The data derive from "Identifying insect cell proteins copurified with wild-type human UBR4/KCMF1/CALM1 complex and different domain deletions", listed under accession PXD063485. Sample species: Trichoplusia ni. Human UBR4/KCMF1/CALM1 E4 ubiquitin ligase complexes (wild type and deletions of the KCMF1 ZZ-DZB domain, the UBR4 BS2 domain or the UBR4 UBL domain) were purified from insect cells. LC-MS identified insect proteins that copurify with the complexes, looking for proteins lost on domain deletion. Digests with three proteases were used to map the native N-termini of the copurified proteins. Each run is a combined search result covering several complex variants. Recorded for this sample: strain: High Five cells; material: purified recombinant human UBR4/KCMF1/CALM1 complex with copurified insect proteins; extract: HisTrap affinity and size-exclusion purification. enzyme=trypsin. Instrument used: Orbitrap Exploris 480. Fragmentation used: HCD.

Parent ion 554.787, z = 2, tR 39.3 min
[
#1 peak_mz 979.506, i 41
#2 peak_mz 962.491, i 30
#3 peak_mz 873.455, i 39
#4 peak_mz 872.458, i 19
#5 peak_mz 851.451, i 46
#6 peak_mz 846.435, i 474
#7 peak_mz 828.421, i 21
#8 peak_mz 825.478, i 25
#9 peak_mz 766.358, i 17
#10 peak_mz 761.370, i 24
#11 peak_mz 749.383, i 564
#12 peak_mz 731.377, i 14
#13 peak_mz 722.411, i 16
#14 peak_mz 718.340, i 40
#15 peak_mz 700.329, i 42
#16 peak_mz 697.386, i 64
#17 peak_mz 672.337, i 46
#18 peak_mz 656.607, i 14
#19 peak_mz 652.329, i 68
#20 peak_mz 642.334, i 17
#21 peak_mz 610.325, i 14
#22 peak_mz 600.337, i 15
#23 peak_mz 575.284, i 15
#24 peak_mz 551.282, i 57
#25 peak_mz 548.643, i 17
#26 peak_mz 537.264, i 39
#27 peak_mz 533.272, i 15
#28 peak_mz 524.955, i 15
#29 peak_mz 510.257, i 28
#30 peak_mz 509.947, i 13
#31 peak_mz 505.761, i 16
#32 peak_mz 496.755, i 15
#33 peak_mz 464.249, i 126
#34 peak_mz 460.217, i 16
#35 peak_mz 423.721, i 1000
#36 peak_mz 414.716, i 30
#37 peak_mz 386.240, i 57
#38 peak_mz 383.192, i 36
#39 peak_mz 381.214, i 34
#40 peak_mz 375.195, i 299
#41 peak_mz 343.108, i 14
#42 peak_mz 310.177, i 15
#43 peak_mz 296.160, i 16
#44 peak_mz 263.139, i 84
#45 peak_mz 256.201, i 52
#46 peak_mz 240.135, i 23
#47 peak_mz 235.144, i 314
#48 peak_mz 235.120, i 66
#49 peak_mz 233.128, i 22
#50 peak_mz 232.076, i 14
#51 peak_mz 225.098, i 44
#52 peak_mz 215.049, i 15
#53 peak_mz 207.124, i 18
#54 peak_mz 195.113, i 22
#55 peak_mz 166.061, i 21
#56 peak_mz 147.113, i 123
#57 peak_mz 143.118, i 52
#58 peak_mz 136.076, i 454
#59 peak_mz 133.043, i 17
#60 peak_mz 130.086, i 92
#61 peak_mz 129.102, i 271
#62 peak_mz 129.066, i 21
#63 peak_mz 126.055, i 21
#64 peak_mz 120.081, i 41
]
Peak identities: 147.11 -> y1 +K, 310.18 -> y2 +Y, 464.25 -> y4 +PG, 551.28 -> y5 +S, 652.33 -> y6 +T, 749.38 -> y7 +P, 375.20 -> y7(2+), 846.44 -> y8 +P, 423.72 -> y8(2+), 263.14 -> b2 +VY, 129.10 -> y1-H2O, 130.09 -> y1-NH3, 533.27 -> y5-H2O, 731.38 -> y7-H2O, 828.42 -> y8-H2O, 414.72 -> y8-H2O(2+), 235.14 -> a2, 195.11 -> int PP, 296.16 -> int PPT, 383.19 -> int PPTS, 537.26 -> int PPTSPG, 136.08 -> immonium Y
Best hit: VYPPTSPGYK
ID confidence: very strong
Share of listed intensity explained: 78%; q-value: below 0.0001; From protein: NADH-ubiquinone oxidoreductase subunit 8-like (LOC113494795, A0A7E5VL98); Residues: 40-49; Order not fixed by the main ion series: V1-Y2, P7-G8